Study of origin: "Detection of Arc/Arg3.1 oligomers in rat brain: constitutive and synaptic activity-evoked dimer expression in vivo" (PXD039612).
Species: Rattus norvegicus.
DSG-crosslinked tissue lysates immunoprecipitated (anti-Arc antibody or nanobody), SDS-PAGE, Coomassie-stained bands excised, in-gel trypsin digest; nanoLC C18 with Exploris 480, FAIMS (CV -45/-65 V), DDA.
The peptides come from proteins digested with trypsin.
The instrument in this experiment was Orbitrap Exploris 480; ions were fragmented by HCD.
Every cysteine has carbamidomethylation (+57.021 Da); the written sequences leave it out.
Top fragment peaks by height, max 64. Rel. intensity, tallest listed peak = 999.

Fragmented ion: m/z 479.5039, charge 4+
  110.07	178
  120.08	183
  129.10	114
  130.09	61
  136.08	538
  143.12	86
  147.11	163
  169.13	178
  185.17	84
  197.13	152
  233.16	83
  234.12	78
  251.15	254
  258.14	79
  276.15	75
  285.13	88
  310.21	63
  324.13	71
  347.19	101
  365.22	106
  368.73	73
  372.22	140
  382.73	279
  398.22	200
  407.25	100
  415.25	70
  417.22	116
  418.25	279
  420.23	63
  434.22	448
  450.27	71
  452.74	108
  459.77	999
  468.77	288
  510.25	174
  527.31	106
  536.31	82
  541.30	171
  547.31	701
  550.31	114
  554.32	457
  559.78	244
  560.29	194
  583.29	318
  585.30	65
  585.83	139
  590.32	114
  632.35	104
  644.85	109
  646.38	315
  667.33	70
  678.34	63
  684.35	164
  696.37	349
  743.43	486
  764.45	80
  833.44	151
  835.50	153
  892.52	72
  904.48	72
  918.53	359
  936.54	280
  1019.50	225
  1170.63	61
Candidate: IHFQTGLVDAHLYCLK [0.99]
Matched intensity: 33%
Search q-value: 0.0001
Taxon: Rattus norvegicus
Assignments:
* 136.08 = immonium Y
* 696.37 = y5
* 583.29 = y4
* 251.15 = b2
* 559.78 = y9 2+
* 1019.50 = y8
* 398.22 = b3
* 120.08 = immonium F
* 110.07 = immonium H
* 510.25 = y8 2+
* 684.35 = b6
* 147.11 = y1
* 833.44 = y6
* 417.22 = y6 2+
* 129.10 = y1-H2O
* 644.85 = y11 2+
* 452.74 = y7 2+
* 904.48 = y7
* 324.13 = int. DAH
* 667.33 = b6-NH3
* 420.23 = y3
* 130.09 = y1-NH3